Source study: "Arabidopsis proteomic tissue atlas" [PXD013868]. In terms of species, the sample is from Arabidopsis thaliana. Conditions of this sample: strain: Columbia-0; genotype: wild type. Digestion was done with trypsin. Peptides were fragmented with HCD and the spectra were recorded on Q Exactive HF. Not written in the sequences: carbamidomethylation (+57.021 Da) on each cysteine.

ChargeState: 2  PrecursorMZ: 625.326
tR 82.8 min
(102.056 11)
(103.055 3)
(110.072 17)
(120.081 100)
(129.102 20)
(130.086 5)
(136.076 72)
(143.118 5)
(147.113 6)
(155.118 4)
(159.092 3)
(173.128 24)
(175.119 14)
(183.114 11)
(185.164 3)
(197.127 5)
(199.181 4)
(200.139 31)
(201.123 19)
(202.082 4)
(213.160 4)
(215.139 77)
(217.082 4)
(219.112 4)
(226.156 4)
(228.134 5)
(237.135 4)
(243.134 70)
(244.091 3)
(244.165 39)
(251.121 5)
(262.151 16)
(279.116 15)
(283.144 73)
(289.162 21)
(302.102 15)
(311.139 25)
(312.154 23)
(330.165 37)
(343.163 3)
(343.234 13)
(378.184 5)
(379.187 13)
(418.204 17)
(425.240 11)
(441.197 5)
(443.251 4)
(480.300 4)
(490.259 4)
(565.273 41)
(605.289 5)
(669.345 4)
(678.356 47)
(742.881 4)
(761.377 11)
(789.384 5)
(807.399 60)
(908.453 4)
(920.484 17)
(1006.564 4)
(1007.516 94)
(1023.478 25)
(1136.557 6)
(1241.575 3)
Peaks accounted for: 175.119: y1 +R, 289.162: y2 +N, 418.204: y3 +E, 565.273: y4 +F, 678.356: y5 +L, 807.399: y6 +E, 920.484: y7 +L, 1007.516: y8 +S, 1136.557: y9 +E, 243.134: b2 +LE, 330.165: b3 +S, 443.251: b4 +L, 789.384: y6-18, 312.154: b3-18, 425.240: b4-18, 215.139: a2, 173.128: SL-28 internal, 183.114: SL-18 internal, 201.123: SL internal, 217.082: ES internal, 244.091: EN internal, 102.056: immonium E, 120.081: immonium F
Candidate sequences:
#1 LESLELFENR (prob. 99%)
Intensity explained: 59%
Bond coverage: 9 of 9
Observed mass: 1248.637 Da